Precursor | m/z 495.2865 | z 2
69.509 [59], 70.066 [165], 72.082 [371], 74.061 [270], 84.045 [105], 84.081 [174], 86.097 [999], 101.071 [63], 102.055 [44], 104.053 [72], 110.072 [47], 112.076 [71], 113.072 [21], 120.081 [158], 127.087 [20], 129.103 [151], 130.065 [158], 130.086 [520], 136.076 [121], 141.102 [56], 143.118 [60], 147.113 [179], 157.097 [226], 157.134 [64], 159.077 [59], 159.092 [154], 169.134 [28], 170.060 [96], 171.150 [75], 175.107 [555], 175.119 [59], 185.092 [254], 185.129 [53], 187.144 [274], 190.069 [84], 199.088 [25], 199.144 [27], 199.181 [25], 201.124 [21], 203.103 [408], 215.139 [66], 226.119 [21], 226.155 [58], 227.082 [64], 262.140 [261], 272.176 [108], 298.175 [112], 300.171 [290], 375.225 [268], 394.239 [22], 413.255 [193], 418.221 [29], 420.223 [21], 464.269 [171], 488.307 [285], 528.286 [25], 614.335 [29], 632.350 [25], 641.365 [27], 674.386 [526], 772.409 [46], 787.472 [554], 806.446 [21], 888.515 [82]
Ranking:
#1 TTLWLLDK (99%)
PTMs: none
Precursor mass error: -0.9 ppm
Matched intensity: 70%
Bond coverage: 7 of 7
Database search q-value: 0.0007
Protein match: 1-acyl-sn-glycerol-3-phosphate acyltransferase (EHO51_06380, A0A3G8M377)
Location: 45-52
Observed mass: 988.558 Da
Residues the ladder does not order: none
Fragment ions: 74.061 [a1], 84.081 [immonium K-NH3], 86.097 [immonium L/I], 129.103 [y1-H2O], 130.086 [y1-NH3], 147.113 [y1], 159.092 [immonium W], 175.107 [a2], 185.092 [b2-H2O], 187.144 [int TL-CO], 203.103 [b2], 215.139 [int TL], 262.140 [y2], 272.176 [int LW-CO], 298.175 [b3-H2O], 300.171 [int LW], 375.225 [y3], 394.239 [y6^2], 413.255 [int LWL], 488.307 [y4], 528.286 [int WLLD], 674.386 [y5], 787.472 [y6], 888.515 [y7]

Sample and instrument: Organism of origin: Methylocystis hydrogenophila. Conditions of this sample: strain: SC2; material: cells. The sample was digested using trypsin. Mass spectrometer: Q Exactive.